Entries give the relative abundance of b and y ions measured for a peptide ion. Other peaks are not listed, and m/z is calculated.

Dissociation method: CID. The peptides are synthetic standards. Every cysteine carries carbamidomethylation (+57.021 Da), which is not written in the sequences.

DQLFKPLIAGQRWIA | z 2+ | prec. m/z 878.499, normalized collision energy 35
357.18=11 = b3
504.25=4 = b4
545.32=2 = y4
562.83=1 = y10^2
626.88=7 = y11^2
684.39=4 = b12^2
700.41=3 = y12^2
729.39=1 = b6
730.40=10 = y6
756.96=5 = y13^2
777.43=6 = b13^2
801.44=15 = y7
820.99=24 = y14^2
833.98=14 = b14^2
842.48=3 = b7
914.52=6 = y8
955.56=3 = b8
1026.60=3 = b9
1027.60=4 = y9
1124.66=100 = y10
1252.75=13 = y11
1399.82=5 = y12

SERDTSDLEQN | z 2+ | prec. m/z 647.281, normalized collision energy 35
217.08=2 = b2
261.12=19 = y2
373.18=12 = b3
390.16=14 = y3
488.21=2 = b4
503.25=13 = y4
517.23=25 = b9^2
539.24=3 = y9^2
581.25=100 = b10^2
589.26=8 = b5
603.77=3 = y10^2
618.27=8 = y5
676.29=10 = b6
705.30=2 = y6
791.32=21 = b7
806.35=1 = y7
904.40=52 = b8
921.38=1 = y8
1033.44=60 = b9
1077.48=2 = y9
1161.50=13 = b10

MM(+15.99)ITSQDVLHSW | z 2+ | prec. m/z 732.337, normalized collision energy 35
279.08=50 = b2
292.13=13 = y2
392.17=40 = b3
429.19=38 = y3
442.72=2 = y7^2
486.23=2 = y8^2
493.21=19 = b4
536.76=1 = y9^2
542.27=33 = y4
580.25=22 = b5
586.78=19 = b10^2
593.30=8 = y10^2
630.29=62 = b11^2
641.34=25 = y5
666.82=17 = y11^2
708.31=12 = b6
756.37=28 = y6
823.33=14 = b7
884.43=20 = y7
922.40=13 = b8
971.46=71 = y8
1035.48=18 = b9
1072.51=100 = y9
1172.54=16 = b10
1185.59=100 = y10
1259.58=6 = b11
1332.63=2 = y11

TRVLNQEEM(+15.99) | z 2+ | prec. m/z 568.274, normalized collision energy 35
166.05=15 = y1
258.16=19 = b2
295.10=16 = y2
356.71=1 = b6^2
357.22=11 = b3
421.23=5 = b7^2
424.14=16 = y3
470.31=100 = b4
485.75=28 = b8^2
517.75=3 = y8^2
552.20=31 = y4
584.35=47 = b5
666.24=58 = y5
712.41=56 = b6
779.32=9 = y6
841.45=68 = b7
878.39=25 = y7
970.50=93 = b8